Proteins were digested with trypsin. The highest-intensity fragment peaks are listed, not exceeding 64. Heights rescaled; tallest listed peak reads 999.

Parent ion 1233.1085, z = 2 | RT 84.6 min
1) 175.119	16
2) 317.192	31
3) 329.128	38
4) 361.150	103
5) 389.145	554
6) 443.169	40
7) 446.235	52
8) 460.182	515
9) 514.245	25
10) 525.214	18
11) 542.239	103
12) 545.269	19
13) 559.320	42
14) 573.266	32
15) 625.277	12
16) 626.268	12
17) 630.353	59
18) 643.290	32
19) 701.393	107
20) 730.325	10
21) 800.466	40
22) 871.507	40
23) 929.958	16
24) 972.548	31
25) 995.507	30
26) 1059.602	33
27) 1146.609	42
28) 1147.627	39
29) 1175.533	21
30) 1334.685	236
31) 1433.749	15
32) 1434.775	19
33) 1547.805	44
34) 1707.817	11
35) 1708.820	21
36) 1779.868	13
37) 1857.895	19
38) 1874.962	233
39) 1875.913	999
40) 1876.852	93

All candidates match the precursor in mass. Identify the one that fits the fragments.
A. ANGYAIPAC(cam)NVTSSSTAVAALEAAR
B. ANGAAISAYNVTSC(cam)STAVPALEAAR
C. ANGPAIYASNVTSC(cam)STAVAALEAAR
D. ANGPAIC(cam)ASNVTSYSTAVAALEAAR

Answer A: ANGYAIPAC(cam)NVTSSSTAVAALEAAR. Ion types: b and y; matched: 15 for A, 5 for B, 10 for C and 9 for D.

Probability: 99%
Peak assignments: 175.119 y1 | 317.192 y3 | 329.128 internal PAC(cam) | 389.145 b4-NH3 | 443.169 internal PAC(cam)N | 446.235 y4 | 460.182 b5-NH3 | 542.239 internal PAC(cam)NV | 559.320 y5 | 573.266 b6-NH3 | 630.353 y6 | 643.290 internal PAC(cam)NVT | 701.393 y7 | 800.466 y8 | 871.507 y9 | 929.958 y19-NH3++ | 972.548 y10 | 1146.609 y12 | 1334.685 y14 | 1433.749 y15 | 1547.805 y16 | 1707.817 y17 | 1708.820 y17 13C | 1857.895 y19-H2O | 1875.913 y19